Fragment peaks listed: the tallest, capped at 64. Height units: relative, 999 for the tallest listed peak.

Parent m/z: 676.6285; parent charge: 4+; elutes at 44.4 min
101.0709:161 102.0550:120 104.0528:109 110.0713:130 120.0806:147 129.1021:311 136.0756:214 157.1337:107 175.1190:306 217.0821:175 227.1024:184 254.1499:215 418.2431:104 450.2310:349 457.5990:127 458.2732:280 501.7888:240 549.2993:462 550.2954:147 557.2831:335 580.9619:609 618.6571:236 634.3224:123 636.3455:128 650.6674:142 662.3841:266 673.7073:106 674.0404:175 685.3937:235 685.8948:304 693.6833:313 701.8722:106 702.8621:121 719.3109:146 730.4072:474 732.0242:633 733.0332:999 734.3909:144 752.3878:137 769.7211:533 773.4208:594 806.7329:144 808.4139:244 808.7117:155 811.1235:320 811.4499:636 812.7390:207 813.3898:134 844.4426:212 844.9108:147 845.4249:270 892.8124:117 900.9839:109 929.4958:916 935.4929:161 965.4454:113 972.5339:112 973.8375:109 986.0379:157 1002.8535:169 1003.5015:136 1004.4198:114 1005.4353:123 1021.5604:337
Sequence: RQYVSSEDIPRVLSGLGIAIVSTSR
Confidence in the match: very likely
Lower-ranked matches: none
Calculated mass: 2702.4715 Da | Intensity explained: 23% | Bonds covered: 8 of 24 | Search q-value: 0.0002 | Protein: Small ribosomal subunit protein uS8 (rpsH, B2UQM4) | Location: 87-111 | Taxon: Akkermansia muciniphila | Observed mass: 2702.485 Da | Order taken from the database: R1-G15, S22-S24
Annotated peaks: imm(Q) 101.07, imm(E) 102.06, imm(Y) 136.08, y1 175.12, y4 450.23, y5 549.30, y6 662.38, b15++ 844.44, b16++ 900.98, b17++ 929.50, b18++ 986.04, b19++ 1021.56

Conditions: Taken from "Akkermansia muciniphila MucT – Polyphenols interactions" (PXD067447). The sample comes from Akkermansia muciniphila ATCC BAA-835. Sample conditions: strain: MucT (ATCC BAA-835); material: cells; medium: basal medium; treatment: vehicle control; time: 21 h. The protease here was trypsin. MS instrument: Orbitrap Exploris 480 | fragmentation: HCD.